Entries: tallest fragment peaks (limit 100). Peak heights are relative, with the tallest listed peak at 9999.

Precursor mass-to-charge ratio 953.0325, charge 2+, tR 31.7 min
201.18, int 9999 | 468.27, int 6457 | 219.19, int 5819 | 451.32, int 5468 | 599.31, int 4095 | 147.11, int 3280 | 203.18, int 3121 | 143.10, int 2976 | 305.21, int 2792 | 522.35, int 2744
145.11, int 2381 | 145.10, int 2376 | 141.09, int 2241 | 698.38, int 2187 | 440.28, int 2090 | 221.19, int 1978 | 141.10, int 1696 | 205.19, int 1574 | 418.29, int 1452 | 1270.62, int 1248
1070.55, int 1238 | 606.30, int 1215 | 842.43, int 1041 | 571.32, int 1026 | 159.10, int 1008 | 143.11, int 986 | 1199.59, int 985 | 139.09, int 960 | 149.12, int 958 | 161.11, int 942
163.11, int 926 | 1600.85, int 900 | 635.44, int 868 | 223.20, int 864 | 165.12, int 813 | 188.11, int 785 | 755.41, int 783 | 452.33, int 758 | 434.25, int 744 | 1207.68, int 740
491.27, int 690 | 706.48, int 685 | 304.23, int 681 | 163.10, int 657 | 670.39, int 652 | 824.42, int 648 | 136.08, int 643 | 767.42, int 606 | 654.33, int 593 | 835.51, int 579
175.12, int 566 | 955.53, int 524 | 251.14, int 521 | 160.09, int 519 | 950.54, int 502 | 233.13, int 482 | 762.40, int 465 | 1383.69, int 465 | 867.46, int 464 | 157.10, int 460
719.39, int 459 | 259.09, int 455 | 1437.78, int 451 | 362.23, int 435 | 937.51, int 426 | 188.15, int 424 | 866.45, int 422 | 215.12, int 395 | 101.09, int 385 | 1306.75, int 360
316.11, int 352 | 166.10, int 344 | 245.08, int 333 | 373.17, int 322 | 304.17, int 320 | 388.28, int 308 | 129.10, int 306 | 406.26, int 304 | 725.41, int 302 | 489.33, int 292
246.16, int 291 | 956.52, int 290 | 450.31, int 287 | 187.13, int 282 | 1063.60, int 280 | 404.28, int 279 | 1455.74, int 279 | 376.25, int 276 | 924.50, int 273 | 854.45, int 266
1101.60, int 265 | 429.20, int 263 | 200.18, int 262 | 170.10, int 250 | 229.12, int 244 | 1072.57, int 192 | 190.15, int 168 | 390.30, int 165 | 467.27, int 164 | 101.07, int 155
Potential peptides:
1) (+304.21)-YMVGSIDEAIAK(+304.21) (high, 99%)
Modified residues: an iTRAQ 8-plex tag on the N-terminus and an iTRAQ 8-plex tag on K12 | Theoretical neutral mass: 1904.0539 Da | Precursor mass error: -1.8 ppm | Share of listed intensity explained: 37% | Backbone bonds with an ion: 11 of 11 | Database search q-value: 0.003 | Species: Microcystis aeruginosa | Cleavage: one end was not made by the enzyme | Order taken from the database: none
Fragment assignments:
ion	m/z
Y immonium	136.08
intact tag	305.21
internal DEA	316.11
internal GSID	373.17
internal IDEA	429.20
a1	440.28
y1	451.32
b1	468.27
y2	522.35
a2	571.32
b2	599.31
y3	635.44
a3	670.39
b3	698.38
y4	706.48
b4	755.41
b5-H2O	824.42
y5	835.51
b5	842.43
b6-H2O	937.51
y6	950.54
b7	1070.55
b8	1199.59
y9	1207.68
b9	1270.62
y10	1306.75
b10	1383.69
y11	1437.78

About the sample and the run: Material from Microcystis aeruginosa was analysed. Experimental condition: strain: FACHB-905; material: cells; medium: BG-11 with varied phosphorus; time: 7 days; mixed conditions: phosphorus 5.4 mg/L (2 replicates), 0.054 mg/L (3 replicates), 0 mg/L (3 replicates); fraction: SCX fraction 5. Peptides were produced with trypsin as the protease. MS2 spectra: HCD, acquired on Q Exactive HF.